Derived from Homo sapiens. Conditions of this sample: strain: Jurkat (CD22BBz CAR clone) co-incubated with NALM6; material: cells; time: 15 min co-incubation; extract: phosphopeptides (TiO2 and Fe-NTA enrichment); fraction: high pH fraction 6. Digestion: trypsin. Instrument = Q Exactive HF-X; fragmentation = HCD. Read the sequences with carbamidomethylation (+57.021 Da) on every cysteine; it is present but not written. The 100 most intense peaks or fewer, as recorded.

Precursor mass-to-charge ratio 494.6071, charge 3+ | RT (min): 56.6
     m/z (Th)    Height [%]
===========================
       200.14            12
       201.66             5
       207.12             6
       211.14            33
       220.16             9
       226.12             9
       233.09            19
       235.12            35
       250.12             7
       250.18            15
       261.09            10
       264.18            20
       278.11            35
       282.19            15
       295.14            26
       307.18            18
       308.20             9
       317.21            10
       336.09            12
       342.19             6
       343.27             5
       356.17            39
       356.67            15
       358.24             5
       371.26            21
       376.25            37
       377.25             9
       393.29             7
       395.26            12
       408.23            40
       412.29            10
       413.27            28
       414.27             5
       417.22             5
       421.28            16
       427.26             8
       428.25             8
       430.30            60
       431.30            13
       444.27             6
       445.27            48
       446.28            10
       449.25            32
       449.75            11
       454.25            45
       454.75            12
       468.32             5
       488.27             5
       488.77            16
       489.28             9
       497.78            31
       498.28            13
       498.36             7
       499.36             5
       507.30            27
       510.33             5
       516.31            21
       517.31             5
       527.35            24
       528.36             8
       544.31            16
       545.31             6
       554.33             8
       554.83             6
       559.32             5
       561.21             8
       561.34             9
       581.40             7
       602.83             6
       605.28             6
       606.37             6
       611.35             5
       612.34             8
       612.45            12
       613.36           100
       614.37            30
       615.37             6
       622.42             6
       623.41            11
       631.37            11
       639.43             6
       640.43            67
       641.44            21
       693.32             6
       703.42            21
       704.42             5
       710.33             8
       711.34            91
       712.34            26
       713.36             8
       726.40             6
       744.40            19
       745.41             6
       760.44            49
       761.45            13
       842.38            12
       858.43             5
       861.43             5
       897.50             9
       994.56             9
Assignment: SK[+4.0251]PIPIMPAS[+79.9663]PQK[+4.0251]
Chance of being right: 99%
Formula: C63H101[2H]8N16O20PS; Share of listed intensity explained: 52%; Protein's organism: Homo sapiens; Neutral mass: 1480.799 Da; Order not fixed by the main ion series: S1-K2, P8-S10, P11-K13
Ions assigned: 376.25 = y3, 711.34 = y6, 356.17 = y6^2, 842.38 = y7, 220.16 = b2, 317.21 = b3, 430.30 = b4, 527.35 = b5, 264.18 = b5^2, 640.43 = b6, 358.24 = y3-18, 445.27 = y4-98, 516.31 = y5-98, 613.36 = y6-98, 693.32 = y6-18, 307.18 = y6-98^2, 744.40 = y7-98, 412.29 = b4-18, 413.27 = b4-17, 510.33 = b5-17, 622.42 = b6-18, 623.41 = b6-17, 211.14 = internal PI, 226.12 = internal PQ, 308.20 = internal PIP, 336.09 = internal PAS[+79.9663], 342.19 = internal PIM, 343.27 = internal K[+4.0251]PI, 421.28 = internal PIPI, 561.21 = internal PAS[+79.9663]PQ, 356.67 = y6^2+i, 377.25 = y3+i, 414.27 = b4-17+i, 431.30 = b4+i, 446.28 = y4-98+i, 517.31 = y5-98+i, 528.36 = b5+i, 641.44 = b6+i, 712.34 = y6+i, 745.41 = y7-98+i